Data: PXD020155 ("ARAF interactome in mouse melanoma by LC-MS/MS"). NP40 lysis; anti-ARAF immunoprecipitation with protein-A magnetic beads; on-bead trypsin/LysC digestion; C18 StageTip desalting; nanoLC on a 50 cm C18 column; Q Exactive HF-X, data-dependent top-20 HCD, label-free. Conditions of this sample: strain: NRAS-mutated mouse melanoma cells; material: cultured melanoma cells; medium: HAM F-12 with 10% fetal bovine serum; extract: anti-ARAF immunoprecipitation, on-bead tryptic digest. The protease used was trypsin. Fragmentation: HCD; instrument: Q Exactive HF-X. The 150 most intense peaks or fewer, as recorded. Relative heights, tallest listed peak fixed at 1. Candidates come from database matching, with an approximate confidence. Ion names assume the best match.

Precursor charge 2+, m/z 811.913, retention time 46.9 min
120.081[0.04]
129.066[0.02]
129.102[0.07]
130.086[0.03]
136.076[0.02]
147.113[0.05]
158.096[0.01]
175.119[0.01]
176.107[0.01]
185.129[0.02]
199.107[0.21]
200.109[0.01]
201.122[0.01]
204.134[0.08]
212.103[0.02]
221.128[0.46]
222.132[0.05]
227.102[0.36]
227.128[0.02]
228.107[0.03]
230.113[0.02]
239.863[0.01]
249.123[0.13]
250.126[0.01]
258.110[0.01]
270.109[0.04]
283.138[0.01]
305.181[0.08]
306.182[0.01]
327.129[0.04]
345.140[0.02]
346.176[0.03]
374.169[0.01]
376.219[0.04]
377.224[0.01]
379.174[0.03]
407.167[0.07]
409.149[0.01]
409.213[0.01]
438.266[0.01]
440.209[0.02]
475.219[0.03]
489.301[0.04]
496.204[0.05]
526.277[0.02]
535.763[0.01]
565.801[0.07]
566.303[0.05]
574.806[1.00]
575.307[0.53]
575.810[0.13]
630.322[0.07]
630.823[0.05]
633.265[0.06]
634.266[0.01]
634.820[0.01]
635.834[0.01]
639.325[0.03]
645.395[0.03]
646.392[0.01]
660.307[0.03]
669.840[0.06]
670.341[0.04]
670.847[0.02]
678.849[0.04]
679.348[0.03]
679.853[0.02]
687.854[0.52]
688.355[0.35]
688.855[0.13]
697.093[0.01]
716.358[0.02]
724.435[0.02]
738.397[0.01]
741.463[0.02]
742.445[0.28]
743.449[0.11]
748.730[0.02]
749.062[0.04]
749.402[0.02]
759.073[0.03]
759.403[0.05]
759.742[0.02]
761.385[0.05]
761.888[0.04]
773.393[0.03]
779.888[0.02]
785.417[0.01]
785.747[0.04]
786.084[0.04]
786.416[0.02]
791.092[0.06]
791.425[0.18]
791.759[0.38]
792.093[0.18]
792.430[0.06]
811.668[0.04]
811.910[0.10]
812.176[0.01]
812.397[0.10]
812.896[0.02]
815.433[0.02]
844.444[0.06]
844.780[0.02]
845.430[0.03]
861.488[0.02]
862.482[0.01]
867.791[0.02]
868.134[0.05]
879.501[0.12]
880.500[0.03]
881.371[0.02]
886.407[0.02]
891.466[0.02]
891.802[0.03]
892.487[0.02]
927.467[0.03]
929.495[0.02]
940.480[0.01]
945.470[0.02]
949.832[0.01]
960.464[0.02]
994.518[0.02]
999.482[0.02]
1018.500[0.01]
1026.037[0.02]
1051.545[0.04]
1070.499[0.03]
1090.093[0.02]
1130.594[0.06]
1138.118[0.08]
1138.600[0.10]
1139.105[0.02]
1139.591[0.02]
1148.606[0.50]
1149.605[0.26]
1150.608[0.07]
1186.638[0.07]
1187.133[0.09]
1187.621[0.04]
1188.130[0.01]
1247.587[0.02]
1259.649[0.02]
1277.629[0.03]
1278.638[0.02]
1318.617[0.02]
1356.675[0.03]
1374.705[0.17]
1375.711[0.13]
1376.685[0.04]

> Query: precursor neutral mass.
That works out to 1621.811 Da: (m/z − 1.00728) × 2.

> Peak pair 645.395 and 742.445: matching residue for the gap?
For a gap of 97.050, the match is proline (P), with residue mass 97.053.

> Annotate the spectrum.
y1 +K	147.113
y2 +G	204.134
y3 +T	305.181
y4 +A	376.219
y5 +L	489.301
y7 +GV	645.395
y8 +P	742.445
y9 +H	879.501
y10 +D	994.518
y11 +G	1051.545
y11++	526.277
y12 +P	1148.606
y12++	574.806
y13 +E	1277.629
y13++	639.325
y14 +P	1374.705
y14++	687.854
y15++ +F	761.385
b2 +TF	249.123
b3 +P	346.176
b4 +E	475.219
b8	881.371
b12	1247.587
b13 +A	1318.617
y1-H2O	129.102
y1-NH3	130.086
y8-H2O	724.435
y9-H2O	861.488
y12-H2O	1130.594
y12-H2O++	565.801
y13-H2O	1259.649
y13-H2O++	630.322
y14-H2O	1356.675
y14-H2O++	678.849
a2	221.128
precursor++	811.910
int. LA	185.129
int. PE-CO	199.107
int. ATG-H2O	212.103
int. PE	227.102
int. ATG	230.113
int. PGD	270.109
int. FPE	374.169
int. PGDH	407.167
int. PGVLA	438.266
int. PEPGD	496.204
int. PEPGDH	633.265
imm. F	120.081
int. PE-CO isotope	200.109
a2 isotope	222.132
int. PE isotope	228.107
b2 isotope	250.126
y3 isotope	306.182
y4 isotope	377.224
y12-H2O++ isotope	566.303
y12++ isotope	575.307
y12++ 2nd isotope	575.810
y13-H2O++ isotope	630.823
int. PEPGDH isotope	634.266
y14-H2O++ isotope	679.348
y14-H2O++ 2nd isotope	679.853
y14++ isotope	688.355
y14++ 2nd isotope	688.855
y8 isotope	743.449
y15++ isotope	761.888
y9 isotope	880.500
y12 isotope	1149.605
y12 2nd isotope	1150.608
y13 isotope	1278.638
y14 isotope	1375.711

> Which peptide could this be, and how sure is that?
TFPEPGDHPGVLATGK, confident